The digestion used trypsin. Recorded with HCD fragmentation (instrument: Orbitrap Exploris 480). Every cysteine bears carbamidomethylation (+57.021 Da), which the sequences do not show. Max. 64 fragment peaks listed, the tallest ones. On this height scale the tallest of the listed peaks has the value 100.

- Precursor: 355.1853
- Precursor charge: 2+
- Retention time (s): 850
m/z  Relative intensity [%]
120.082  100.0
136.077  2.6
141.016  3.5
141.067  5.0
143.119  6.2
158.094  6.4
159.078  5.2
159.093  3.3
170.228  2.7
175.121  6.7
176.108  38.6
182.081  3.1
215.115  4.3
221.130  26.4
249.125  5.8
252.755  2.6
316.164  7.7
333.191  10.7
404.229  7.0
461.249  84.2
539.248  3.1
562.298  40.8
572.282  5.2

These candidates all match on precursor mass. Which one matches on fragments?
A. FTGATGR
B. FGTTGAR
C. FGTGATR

A, which is FTGATGR.

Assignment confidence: very high
Peak identities: imm(F) = 120.082; internal TG-H2O = 141.067; y1-NH3 = 158.094; internal TG = 159.078; y1 = 175.121; y2-NH3 = 215.115; a2 = 221.130; b2 = 249.125; y3-NH3 = 316.164; y3 = 333.191; y4 = 404.229; y5 = 461.249; y6 = 562.298